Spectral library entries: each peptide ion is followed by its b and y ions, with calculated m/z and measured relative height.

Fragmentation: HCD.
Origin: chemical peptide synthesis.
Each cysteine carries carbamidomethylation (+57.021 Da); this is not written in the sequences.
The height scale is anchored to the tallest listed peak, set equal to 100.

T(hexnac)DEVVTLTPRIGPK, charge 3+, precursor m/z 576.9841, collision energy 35
147.1128 2 y1
244.1656 3 y2
301.1870 5 y3
384.7400 2 y7 2+
414.2711 2 y4
491.8058 7 y9 2+
541.3400 9 y10 2+
570.3722 2 y5
590.8743 3 y11 2+
655.3956 4 y12 2+
667.4250 45 y6
712.9090 2 y13 2+
768.4727 50 y7
881.5567 39 y8
982.6044 100 y9
1081.6729 63 y10
1180.7412 8 y11
1309.7838 2 y12

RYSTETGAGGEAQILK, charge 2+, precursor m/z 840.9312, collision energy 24
147.1128 43 y1
260.1969 57 y2
373.2809 29 y3
555.2465 29 b11 2+
572.3766 14 y5
590.7651 29 b12 2+
637.2940 14 b5
654.7944 71 b13 2+
711.3364 100 b14 2+
866.4003 29 b8
1109.4858 43 b11
1180.5229 29 b12
1308.5815 86 b13
1421.6655 86 b14
1534.7496 57 b15

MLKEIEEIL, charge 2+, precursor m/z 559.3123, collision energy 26
132.1019 31 y1
245.1318 6 b2
245.1860 22 y2
437.2230 20 b7 2+
493.7650 6 b8 2+
502.2694 5 b4
503.2711 3 y4
615.3535 7 b5
744.3961 10 b6
745.3978 3 y6
873.4387 100 b7
986.5227 30 b8

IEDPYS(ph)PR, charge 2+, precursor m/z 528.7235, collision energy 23
175.1190 8 y1
243.1339 79 b2
272.1717 18 y2
350.1467 8 y5 2+
358.1609 36 b3
407.6602 19 y6 2+
439.1701 4 y3
699.2862 64 y5
814.3131 100 y6
943.3557 14 y7

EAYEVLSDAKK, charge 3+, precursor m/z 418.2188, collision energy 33
147.1128 28 y1
173.6261 5 y3 2+
201.0870 8 b2
274.6556 5 y5 2+
275.2078 20 y2
331.1976 12 y6 2+
346.2449 33 y3
364.1503 9 b3
380.7318 3 y7 2+
461.2718 24 y4
493.1929 7 b4
548.3038 100 y5
592.2613 1 b5
661.3879 56 y6
760.4564 24 y7
889.4989 6 y8

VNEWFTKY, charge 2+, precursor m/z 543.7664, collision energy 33
182.0812 100 y1
214.1186 49 b2
310.1761 62 y2
343.1612 26 b3
411.2238 37 y3
529.2405 4 b4
558.2922 44 y4
744.3715 35 y5
873.4141 25 y6
987.4570 45 y7

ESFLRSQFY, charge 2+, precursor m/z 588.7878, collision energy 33
182.0812 100 y1
217.0819 16 b2
329.1496 56 y2
633.3355 15 b5
700.3413 50 y5
720.3675 15 b6
813.4254 64 y6
848.4261 76 b7
960.4938 66 y7
995.4945 28 b8
1047.5258 19 y8

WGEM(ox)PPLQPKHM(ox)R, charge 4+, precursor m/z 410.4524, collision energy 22
244.1080 2 b2
341.5237 2 y8 3+
342.6841 11 y5 2+
373.1506 12 b3
373.8746 25 y9 3+
422.8864 7 y10 3+
459.2133 4 y3
463.2555 16 y7 2+
484.9077 3 y12 3+
511.7818 85 y8 2+
520.1860 19 b4
560.3082 100 y9 2+
587.3082 1 y4
617.2388 4 b5
633.8259 6 y10 2+
684.3610 9 y5

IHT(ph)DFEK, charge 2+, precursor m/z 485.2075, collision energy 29
147.1128 30 y1
251.1503 31 b2
276.1554 7 y2
423.2238 12 y3
428.6655 100 y6 2+
538.2507 6 y4
547.1912 7 b4
694.2596 3 b5
719.2648 6 y5
823.3022 5 b6
856.3237 7 y6

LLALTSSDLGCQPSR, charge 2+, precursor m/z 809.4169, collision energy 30
175.1190 3 y1
227.1754 49 b2
262.1510 1 y2
298.2125 83 b3
359.2037 34 y3
411.2966 11 b4
487.2623 9 y4
512.3442 6 b5
599.3763 2 b6
604.2722 6 y11 2+
647.2930 13 y5
660.8143 6 y12 2+
696.3328 3 y13 2+
704.3145 52 y6
752.8749 2 y14 2+
801.4352 7 b8
817.3985 33 y7
914.5193 3 b9
932.4254 27 y8
1019.4575 43 y9
1106.4895 84 y10
1207.5372 100 y11
1259.6300 2 b12
1320.6212 26 y12
1391.6583 29 y13

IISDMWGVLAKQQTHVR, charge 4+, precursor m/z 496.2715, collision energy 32
175.1190 22 y1
227.1754 16 b2
274.1874 6 y2
314.2074 1 b3
360.8806 2 y9 3+
411.2463 8 y3
429.2344 3 b4
448.7567 15 y7 2+
474.9370 4 y12 3+
484.2752 23 y8 2+
512.2939 14 y4
540.8173 41 y9 2+
590.3515 17 y10 2+
618.8622 100 y11 2+
640.3525 15 y5
711.9019 59 y12 2+
768.4111 31 y6
777.4221 15 y13 2+
803.3756 2 b7
834.9355 9 y14 2+
878.4516 16 y15 2+
896.5061 16 y7
967.5432 17 y8
1080.6272 6 y9
1236.7172 2 y11